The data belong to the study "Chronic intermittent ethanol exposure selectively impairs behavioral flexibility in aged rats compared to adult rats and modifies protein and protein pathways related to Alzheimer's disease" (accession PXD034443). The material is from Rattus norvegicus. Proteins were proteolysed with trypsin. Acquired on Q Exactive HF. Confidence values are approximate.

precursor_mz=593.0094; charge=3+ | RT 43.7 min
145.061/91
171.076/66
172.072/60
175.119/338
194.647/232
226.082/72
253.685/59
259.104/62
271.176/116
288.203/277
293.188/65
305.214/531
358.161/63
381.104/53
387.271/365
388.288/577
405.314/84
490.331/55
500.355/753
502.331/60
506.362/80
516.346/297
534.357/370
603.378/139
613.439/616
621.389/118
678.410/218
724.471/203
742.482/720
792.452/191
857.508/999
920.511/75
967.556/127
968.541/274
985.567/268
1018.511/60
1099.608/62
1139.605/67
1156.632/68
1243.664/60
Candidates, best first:
1. K[TMTpro]TSGNQDEILVIR 85%
2. [TMTpro]-KTSGNQDEILVIR 15%
The site of the modification is ambiguous.
Mods: a TMTpro tag on K1
Chemical formula: C70[13C]7H134N20[15N]2O25
Monoisotopic mass: 1776.0066 Da
Error: -0.1 ppm
Backbone bonds with an ion: 11 of 12
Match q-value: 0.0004
Observed mass: 1776.006 Da
Annotated peaks (best match):
145.061: internal SG
172.072: internal GN
175.119: y1+
259.104: internal SGN
271.176: y2-NH3+
288.203: y2+
305.214: cleaved tag
358.161: internal DEI
387.271: y3+
405.314: a1+
500.355: y4+
506.362: a2+
516.346: b2-H2O+
534.357: b2+
603.378: b3-H2O+
613.439: y5+
621.389: b3+
678.410: b4+
724.471: y6-H2O+
742.482: y6+
792.452: b5+
857.508: y7+
920.511: b6+
967.556: y8-H2O+
968.541: y8-NH3+
985.567: y8+
1018.511: b7-NH3+
1099.608: y9+
1139.605: y10-NH3+
1156.632: y10+
1243.664: y11+